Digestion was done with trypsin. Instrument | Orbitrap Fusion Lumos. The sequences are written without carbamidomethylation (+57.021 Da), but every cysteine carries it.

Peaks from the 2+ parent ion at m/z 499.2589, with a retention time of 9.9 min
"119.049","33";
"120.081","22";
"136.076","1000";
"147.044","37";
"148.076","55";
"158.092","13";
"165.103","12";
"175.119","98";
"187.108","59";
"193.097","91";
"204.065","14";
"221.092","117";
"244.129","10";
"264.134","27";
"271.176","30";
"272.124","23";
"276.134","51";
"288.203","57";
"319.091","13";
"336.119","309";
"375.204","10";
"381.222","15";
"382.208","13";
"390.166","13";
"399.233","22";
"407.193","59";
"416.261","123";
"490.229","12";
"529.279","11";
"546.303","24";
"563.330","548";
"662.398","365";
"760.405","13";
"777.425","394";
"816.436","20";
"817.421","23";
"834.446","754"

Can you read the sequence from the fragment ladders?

The neutral mass is 996.503 Da for the 2+ precursor at m/z 499.2589.

Starting from water plus a proton (19.018), the y series reads from the C-terminus:
y1 175.119: +156.101 = R
y2 288.203: +113.084 = L/I
y3 416.261: +128.058 = Q
y4 563.330: +147.069 = F
y5 662.398: +99.068 = V
y6 777.425: +115.027 = D
y7 834.446: +57.021 = G
Mass difference, last y ion to MH+: 163.06 = Y

With a proton (1.007) as the starting point, the b ladder from the N-terminus reads:
b2 221.092: +220.085 = tentatively G + Y, order unknown
b3 336.119: +115.027 = D

Match = YGDVFQIR, mass (calc.) = 996.503 Da. Caveat: nothing in these steps tells L from I.

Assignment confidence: secure
Fragment annotation:
mz,ion
120.081,immonium F
136.076,immonium Y
158.092,y1-NH3
175.119,y1
193.097,a2
221.092,b2
271.176,y2-NH3
272.124,internal GDV
276.134,internal FQ
288.203,y2
336.119,b3
375.204,internal VFQ
399.233,y3-NH3
416.261,y3
490.229,internal DVFQ
546.303,y4-NH3
563.330,y4
662.398,y5
760.405,y6-NH3
777.425,y6
816.436,y7-H2O
817.421,y7-NH3
834.446,y7